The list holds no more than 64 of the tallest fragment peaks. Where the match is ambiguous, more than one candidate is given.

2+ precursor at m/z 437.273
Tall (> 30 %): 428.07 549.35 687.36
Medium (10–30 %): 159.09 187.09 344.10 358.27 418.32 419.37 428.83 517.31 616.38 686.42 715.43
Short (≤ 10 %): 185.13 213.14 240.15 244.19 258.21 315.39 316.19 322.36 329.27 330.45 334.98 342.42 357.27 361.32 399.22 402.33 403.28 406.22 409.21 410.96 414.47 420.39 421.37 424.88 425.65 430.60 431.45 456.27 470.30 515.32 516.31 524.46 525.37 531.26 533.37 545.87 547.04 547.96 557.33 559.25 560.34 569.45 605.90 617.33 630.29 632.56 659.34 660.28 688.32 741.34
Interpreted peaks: 159.09 b2+, 240.15 b3-H2O+, 258.21 b3+, 357.27 b4+, 358.27 y7++, 361.32 y3+, 418.32 y4+, 428.07 prec-H2O++, 456.27 b5+, 517.31 y5+, 616.38 y6+, 617.33 y6+ M+1, 715.43 y7+
Proposed peptide: GTVVVGTLK (very strong)
Elemental formula: C39H72N10O12
Theoretical neutral mass: 872.5331 Da
Bond coverage: 5 of 8
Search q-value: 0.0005
Stretches of unproven order: G1-T2, T7-K9

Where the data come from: Species of origin: Magallana gigas. Sample details: material: gill mitochondria; extract: phosphoprotein-enriched mitochondrial proteins. The proteins were cleaved with trypsin. MS2 resolution: low (0.5 m/z tolerance).